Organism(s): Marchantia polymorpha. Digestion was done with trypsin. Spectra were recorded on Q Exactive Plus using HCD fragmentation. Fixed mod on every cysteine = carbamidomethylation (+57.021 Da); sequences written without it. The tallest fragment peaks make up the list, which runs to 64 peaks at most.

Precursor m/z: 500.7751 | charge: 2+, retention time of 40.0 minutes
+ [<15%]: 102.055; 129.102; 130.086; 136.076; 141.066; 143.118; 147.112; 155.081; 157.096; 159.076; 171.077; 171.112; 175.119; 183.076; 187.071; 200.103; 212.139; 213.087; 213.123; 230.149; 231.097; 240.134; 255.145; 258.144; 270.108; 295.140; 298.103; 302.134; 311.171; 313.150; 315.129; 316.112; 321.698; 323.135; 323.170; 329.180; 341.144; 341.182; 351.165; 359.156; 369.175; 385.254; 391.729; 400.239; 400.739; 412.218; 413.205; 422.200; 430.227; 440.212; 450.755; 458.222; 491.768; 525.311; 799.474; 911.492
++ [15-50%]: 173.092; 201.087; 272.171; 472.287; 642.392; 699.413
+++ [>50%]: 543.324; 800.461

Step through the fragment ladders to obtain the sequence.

Taking the precursor at m/z 500.7751 with its charge of 2+, we get a neutral mass of 999.536 Da.

y ions: C-terminus first, starting mass water plus a proton (19.018):
y1 175.119: +156.101 = R
y2 272.171: +97.052 = P
y3 385.254: +113.083 = L/I
y4 472.287: +87.033 = S
y5 543.324: +71.037 = A
y6 642.392: +99.068 = V
y7 699.413: +57.021 = G
y8 800.461: +101.048 = T
Remaining mass between the last y ion and MH+: 200.08 = possibly A + E

b series, N-terminal residue first, counted from a proton (1.007):
b2 201.087: +200.080 = possibly A + E
b3 302.134: +101.047 = T
b4 359.156: +57.022 = G
b5 458.222: +99.066 = V

Partial sequence: [200.080 Da]TGVASLPR. Leu and Ile weigh the same, so both are written L.

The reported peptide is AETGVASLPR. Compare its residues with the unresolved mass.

200.080 = AE (calculated 200.080)
Peptide mass: 999.535 Da (calculated).

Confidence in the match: almost certain, 99%
Peak annotations: imm(E) at 102.055, int. GV-CO at 129.102, int. TG-H2O at 141.066, int. VA-CO at 143.118, int. GV at 157.096, int. TG at 159.076, int. VA at 171.112, a2 at 173.092, y1 at 175.119, b2-H2O at 183.076, b2 at 201.087, int. ET-H2O at 213.087, int. ET at 231.097, int. TGV-H2O at 240.134, y2-NH3 at 255.145, int. TGV at 258.144, y2 at 272.171, b3 at 302.134, y6 2+ at 321.698, int. TGVA at 329.180, b4-H2O at 341.144, b4 at 359.156, y3 at 385.254, y8-H2O 2+ at 391.729, y8 2+ at 400.739, a5 at 430.227, b5-H2O at 440.212, b5 at 458.222, y4 at 472.287, prec-H2O 2+ at 491.768, y5-H2O at 525.311, y5 at 543.324, y6 at 642.392, y7 at 699.413, y8 at 800.461, y9-H2O at 911.492